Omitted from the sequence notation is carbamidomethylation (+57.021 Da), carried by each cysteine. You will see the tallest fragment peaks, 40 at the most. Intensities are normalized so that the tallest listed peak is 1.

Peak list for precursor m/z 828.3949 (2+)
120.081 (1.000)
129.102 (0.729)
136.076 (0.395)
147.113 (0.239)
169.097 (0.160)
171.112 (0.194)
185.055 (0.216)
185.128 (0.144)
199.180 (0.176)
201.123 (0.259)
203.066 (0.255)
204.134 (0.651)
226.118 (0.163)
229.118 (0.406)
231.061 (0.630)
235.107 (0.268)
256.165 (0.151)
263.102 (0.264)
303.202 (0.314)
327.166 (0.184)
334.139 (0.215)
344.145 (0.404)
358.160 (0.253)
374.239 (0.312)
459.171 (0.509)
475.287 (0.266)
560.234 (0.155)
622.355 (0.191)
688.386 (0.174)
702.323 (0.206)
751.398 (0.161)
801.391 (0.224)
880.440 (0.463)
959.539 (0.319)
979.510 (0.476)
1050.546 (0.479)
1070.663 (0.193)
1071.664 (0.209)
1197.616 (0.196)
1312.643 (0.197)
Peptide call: DDLDFAVEQ[Deamidated]FTAVGK
How sure: firm
Explained intensity: 75% | Cleavages seen: 13 of 14 | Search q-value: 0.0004 | Species: Coprothermobacter proteolyticus
Identified fragments:
* 120.081 = imm(F)
* 129.102 = y1-H2O
* 147.113 = y1
* 171.112 = internal AV
* 201.123 = internal DL-CO
* 203.066 = a2
* 204.134 = y2
* 229.118 = internal DL
* 231.061 = b2
* 235.107 = internal DF-CO
* 263.102 = internal DF
* 303.202 = y3
* 334.139 = internal DFA
* 344.145 = b3
* 358.160 = internal VEQ[Deamidated]
* 374.239 = y4
* 459.171 = b4
* 475.287 = y5
* 622.355 = y6
* 751.398 = y7
* 880.440 = y8
* 979.510 = y9
* 1050.546 = y10
* 1197.616 = y11
* 1312.643 = y12

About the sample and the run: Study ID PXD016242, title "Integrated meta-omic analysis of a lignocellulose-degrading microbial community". Sample details: organism: SEM1b microbial consortium (Ruminiclostridium thermocellum, Coprothermobacter proteolyticus, Methanothermobacter thermautotrophicus and others); material: cells from culture; medium: spruce cellulose medium; time: 13 h. Protein digestion was performed with trypsin. Which instrument and fragmentation? Q Exactive and HCD.